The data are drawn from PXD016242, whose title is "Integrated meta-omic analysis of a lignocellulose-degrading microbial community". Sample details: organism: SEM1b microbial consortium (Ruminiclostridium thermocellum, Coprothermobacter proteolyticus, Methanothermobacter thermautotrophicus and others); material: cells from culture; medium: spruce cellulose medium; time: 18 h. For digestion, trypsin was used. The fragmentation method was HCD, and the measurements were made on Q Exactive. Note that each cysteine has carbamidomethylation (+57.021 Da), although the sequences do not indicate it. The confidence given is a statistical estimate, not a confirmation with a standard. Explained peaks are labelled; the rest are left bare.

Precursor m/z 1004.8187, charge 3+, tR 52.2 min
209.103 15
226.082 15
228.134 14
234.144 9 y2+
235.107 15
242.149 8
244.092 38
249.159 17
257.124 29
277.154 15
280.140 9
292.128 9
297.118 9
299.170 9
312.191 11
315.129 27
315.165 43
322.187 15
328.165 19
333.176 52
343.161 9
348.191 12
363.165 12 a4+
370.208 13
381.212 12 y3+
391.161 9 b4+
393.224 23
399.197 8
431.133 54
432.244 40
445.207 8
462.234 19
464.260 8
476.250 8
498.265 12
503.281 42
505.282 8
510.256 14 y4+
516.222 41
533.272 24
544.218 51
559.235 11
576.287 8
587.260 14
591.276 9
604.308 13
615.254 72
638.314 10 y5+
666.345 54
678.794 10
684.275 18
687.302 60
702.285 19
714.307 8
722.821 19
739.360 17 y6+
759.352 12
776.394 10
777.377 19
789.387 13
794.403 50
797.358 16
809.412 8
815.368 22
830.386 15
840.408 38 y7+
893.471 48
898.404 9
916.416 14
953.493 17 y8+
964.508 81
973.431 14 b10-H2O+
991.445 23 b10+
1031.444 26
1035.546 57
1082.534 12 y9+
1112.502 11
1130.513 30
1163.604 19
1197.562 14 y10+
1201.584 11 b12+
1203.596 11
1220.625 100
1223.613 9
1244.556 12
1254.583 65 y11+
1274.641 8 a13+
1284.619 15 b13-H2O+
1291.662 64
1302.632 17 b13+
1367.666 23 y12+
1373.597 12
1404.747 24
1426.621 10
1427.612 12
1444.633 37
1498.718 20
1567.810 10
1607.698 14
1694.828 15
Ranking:
  AGFDLGNSQTPITPVM(+15.99)IGDEITTQEFSK	0.90
PTMs: oxidation on M16; Mass error: -3.0 ppm; Share of listed intensity explained: 15%; Cleavages seen: 15 of 27; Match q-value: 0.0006; Source protein: 8-amino-7-oxononanoate synthase (COPRO5265_1289, B5Y9Z4); Location: 310-337; Taxon: Coprothermobacter proteolyticus; Neutral mass: 3011.434 Da; Order not fixed by the main ion series: A1-D4, L5-T10, P11-I12, P14-M16, S27-K28